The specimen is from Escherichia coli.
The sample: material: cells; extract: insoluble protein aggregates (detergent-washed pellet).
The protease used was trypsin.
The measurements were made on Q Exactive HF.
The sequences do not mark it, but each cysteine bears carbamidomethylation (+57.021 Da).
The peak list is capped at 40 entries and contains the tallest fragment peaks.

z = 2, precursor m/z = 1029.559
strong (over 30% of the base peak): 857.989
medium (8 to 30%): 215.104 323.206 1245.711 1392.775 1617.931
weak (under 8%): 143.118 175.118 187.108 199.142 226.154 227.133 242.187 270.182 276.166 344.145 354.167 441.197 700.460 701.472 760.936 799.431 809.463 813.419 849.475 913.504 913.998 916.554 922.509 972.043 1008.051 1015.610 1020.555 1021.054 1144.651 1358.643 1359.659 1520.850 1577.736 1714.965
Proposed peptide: DVEPPKFTEVTDVVLITR - 99%
Modifications: none
Formula: C93H152N22O30
Calculated mass: 2057.1045 Da
Cleavages seen: 13 of 17
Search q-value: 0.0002
Observed mass: 2057.103 Da
Residues the ladder does not order: T11-D12, V13-I16
Fragment ions:
m/z 175.118: y(1)
m/z 187.108: a(2)
m/z 199.142: internal-VV
m/z 215.104: b(2)
m/z 226.154: internal-PK
m/z 276.166: y(2)
m/z 323.206: internal-PPK
m/z 344.145: b(3)
m/z 441.197: b(4)
m/z 700.460: y(6)
m/z 760.936: y(13) 2+
m/z 809.463: y(14) 2+
m/z 813.419: b(7)
m/z 849.475: y(15)-NH3 2+
m/z 857.989: y(15) 2+
m/z 913.504: y(16)-H2O 2+
m/z 913.998: y(16)-NH3 2+
m/z 916.554: y(8)
m/z 922.509: y(16) 2+
m/z 972.043: y(17) 2+
m/z 1015.610: y(9)
m/z 1020.555: prec-H2O 2+
m/z 1021.054: prec-NH3 2+
m/z 1144.651: y(10)
m/z 1245.711: y(11)
m/z 1358.643: b(12)
m/z 1392.775: y(12)
m/z 1520.850: y(13)
m/z 1617.931: y(14)
m/z 1714.965: y(15)